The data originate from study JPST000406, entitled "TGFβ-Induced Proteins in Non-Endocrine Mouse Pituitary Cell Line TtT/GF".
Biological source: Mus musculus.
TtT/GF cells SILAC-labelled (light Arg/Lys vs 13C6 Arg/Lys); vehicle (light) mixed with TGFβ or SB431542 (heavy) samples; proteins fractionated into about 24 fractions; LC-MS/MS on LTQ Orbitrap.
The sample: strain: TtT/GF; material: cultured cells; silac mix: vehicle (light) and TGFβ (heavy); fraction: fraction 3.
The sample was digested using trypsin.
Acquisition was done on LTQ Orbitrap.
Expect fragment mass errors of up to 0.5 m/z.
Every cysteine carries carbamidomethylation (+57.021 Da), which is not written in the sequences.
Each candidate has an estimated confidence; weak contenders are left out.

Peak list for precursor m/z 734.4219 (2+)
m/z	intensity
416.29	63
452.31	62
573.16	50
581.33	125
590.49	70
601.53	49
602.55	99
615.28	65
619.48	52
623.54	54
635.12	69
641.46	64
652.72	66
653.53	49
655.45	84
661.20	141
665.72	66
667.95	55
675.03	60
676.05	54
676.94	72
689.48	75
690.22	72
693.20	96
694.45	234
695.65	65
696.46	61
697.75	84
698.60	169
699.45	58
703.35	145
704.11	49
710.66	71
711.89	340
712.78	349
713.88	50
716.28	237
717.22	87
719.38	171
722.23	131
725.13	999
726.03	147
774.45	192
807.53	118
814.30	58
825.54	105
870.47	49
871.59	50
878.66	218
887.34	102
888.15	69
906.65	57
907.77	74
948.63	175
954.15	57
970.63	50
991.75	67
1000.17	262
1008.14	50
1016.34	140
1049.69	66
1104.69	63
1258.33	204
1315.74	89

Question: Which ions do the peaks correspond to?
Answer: y4 (452.31), y5 (581.33), b5 (590.49), b6 (661.20), y6 (694.45), y6 isotope (695.65), precursor-H2O(2+) (725.13), b7 (774.45), y7 (807.53), y8 (878.66), b8 (887.34), b8 isotope (888.15), y9 (991.75), b9 (1016.34), y10 (1104.69), b12 (1315.74)

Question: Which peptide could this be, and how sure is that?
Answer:
- YAELLAIIEELGK(+6)	firm